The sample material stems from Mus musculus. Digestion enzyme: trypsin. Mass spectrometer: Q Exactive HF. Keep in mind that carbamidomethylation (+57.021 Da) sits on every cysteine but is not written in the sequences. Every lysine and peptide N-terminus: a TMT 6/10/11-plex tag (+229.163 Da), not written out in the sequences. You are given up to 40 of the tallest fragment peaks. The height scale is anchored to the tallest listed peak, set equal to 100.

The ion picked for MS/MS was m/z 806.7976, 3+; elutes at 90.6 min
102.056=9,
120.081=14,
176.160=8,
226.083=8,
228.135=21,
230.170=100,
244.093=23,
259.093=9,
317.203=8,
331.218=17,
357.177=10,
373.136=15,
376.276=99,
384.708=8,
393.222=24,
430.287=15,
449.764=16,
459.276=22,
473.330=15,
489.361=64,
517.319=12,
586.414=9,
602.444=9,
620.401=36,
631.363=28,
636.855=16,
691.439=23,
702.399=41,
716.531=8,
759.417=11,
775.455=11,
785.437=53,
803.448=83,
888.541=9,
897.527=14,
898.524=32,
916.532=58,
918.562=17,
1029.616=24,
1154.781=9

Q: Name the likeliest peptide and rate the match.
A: SLSNATIINEEVLNAMLK
Reliability: 99%

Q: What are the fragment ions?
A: 102.056 imm(E), 226.083 internal NE-H2O, 228.135 internal IN, 230.170 intact tag, 244.093 internal NE, 259.093 internal EE, 317.203 b1, 357.177 internal INE, 373.136 internal NEE, 376.276 y1, 430.287 b2, 489.361 y2, 517.319 b3, 620.401 y3, 631.363 b4, 691.439 y4, 702.399 b5, 775.455 a6, 785.437 b6-H2O, 803.448 b6, 888.541 a7, 898.524 b7-H2O, 916.532 b7, 918.562 y6, 1029.616 b8

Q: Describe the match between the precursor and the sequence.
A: Against the calculated m/z of 806.7941, the error is +4.3 ppm.

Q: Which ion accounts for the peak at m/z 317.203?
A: The peak at m/z 317.203 is the ion b1, which here means the first residue (S), charge 1+.

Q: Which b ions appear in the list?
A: b1, b2, b3, b4, b5, b6, b7 and b8.